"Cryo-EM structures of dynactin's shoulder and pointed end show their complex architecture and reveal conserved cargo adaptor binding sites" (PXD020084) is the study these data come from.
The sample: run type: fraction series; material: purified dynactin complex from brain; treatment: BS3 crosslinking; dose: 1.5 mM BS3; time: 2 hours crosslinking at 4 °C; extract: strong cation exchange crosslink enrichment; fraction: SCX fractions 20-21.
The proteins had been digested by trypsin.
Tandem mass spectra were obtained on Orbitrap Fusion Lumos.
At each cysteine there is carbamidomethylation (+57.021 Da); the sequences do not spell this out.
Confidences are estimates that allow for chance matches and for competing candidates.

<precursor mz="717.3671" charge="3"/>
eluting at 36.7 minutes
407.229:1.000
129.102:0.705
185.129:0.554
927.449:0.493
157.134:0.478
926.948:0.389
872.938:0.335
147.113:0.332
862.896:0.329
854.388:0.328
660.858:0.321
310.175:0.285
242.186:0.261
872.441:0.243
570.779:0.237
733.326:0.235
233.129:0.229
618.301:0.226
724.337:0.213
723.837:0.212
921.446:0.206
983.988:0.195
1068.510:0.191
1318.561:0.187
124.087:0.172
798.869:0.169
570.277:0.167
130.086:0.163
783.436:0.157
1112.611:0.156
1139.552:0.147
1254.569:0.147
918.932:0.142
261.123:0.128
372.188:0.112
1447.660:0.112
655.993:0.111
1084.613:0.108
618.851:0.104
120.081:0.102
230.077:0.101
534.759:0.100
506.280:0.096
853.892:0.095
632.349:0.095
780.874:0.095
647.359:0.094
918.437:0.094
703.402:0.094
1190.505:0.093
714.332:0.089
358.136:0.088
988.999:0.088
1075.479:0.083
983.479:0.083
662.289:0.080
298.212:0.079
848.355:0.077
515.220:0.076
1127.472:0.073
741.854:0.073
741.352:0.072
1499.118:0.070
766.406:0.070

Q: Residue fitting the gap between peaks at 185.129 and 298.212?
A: They sit 113.083 apart, and that matches leucine or isoleucine (L/I) (residue mass 113.084).

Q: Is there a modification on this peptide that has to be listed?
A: No.

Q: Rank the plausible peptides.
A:
1) ALIKQDNLDAFNERDPYK [99%]

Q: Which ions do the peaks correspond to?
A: 120.081 (F immonium), 129.102 (y1-H2O), 130.086 (y1-NH3), 147.113 (y1), 157.134 (a2), 185.129 (b2), 230.077 (int. DN), 233.129 (int. PY-CO), 242.186 (int. IK), 261.123 (int. PY), 298.212 (b3), 310.175 (y2), 358.136 (int. QDN), 372.188 (int. KQD), 407.229 (y3), 506.280 (b9(2+)), 515.220 (int. NERD), 534.759 (y8(2+)), 570.277 (y9(2+)), 570.779 (y9(2+) M+1), 618.301 (y15(3+)), 655.993 (y16(3+)), 741.352 (y12(2+)), 741.854 (y12(2+) M+1), 766.406 (b7-NH3), 783.436 (b7), 798.869 (y13(2+)), 853.892 (y14-H2O(2+)), 854.388 (y14-NH3(2+)), 862.896 (y14(2+)), 872.441 (b15(2+)), 872.938 (b15(2+) M+1), 918.437 (y15-NH3(2+)), 918.932 (y15-NH3(2+) M+1), 921.446 (y7), 926.948 (y15(2+)), 927.449 (y15(2+) M+1), 983.479 (y16(2+)), 1068.510 (y8), 1139.552 (y9), 1254.569 (y10)